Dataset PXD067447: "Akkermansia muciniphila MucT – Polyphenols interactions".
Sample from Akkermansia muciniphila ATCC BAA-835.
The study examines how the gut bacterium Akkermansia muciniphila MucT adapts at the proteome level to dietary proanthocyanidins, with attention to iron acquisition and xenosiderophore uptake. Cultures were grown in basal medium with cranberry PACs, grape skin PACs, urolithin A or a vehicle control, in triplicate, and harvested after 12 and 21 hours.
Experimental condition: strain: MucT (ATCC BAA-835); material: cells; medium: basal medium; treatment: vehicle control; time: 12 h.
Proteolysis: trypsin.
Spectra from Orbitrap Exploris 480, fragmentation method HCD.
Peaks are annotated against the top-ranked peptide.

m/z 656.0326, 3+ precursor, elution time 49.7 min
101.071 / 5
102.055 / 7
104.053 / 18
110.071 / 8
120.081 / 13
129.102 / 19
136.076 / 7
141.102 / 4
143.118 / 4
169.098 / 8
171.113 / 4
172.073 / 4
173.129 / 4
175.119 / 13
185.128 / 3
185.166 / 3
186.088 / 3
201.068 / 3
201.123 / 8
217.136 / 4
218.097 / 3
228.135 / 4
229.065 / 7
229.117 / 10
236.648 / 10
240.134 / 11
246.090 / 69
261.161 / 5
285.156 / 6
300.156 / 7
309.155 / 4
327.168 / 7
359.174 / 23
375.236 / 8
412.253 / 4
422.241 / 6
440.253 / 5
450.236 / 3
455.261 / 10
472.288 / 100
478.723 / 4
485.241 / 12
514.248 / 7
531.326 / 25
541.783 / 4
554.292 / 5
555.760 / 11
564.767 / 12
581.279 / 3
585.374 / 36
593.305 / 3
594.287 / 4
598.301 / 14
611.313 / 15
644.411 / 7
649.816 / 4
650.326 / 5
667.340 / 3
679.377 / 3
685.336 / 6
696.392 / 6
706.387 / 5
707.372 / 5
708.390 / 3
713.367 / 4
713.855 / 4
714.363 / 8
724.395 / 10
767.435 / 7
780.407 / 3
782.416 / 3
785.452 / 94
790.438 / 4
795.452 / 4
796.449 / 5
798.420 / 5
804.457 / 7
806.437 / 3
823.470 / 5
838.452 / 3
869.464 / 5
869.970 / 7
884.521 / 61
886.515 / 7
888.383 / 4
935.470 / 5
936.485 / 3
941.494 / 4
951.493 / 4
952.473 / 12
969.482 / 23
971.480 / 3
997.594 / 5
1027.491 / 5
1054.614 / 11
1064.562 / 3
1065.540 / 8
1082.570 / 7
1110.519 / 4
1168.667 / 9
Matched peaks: 102.06: immonium E | 104.05: immonium M | 141.10: int(PA-28) | 143.12: int(GL-28) | 169.10: int(PA) | 171.11: int(GL) | 172.07: int(NG) | 173.13: int(SL-28) | 175.12: y1 | 185.13: int(AL) | 201.12: int(SL) | 218.10: a2 | 228.14: y4-17^2 | 229.07: b2-17 | 229.12: int(VE) | 236.65: y4^2 | 240.13: int(PAA) | 246.09: b2 | 285.16: int(LNG) | 300.16: int(VEA) | 327.17: int(PAAS) | 359.17: b3 | 375.24: y3 | 440.25: int(PAASL) | 455.26: y4-17 | 472.29: y4 | 554.29: int(PAASLN) | 581.28: b6-17 | 585.37: y5 | 598.30: b6 | 685.34: b7 | 767.44: y7-18 | 780.41: b8-18 | 785.45: y7 | 795.45: y16-18^2 | 798.42: b8 | 804.46: y16^2 | 884.52: y8 | 941.49: a10 | 969.48: b10 | 997.59: y9 | 1064.56: b11-18 | 1065.54: b11-17 | 1082.57: b11 | 1168.67: y11
Interpretation: MNLPAASLNGLVEALPSLR
How sure: confident
Formula: C86H148N24O26S | Monoisotopic mass: 1965.0717 Da | Error: +2.2 ppm | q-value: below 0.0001 | Protein: ATP phosphoribosyltransferase (hisG, B2UR48) | Protein positions: 224-242 | Order not fixed by the main ion series: M1-N2, P4-A6, N9-G10, E13-A14, S17-L18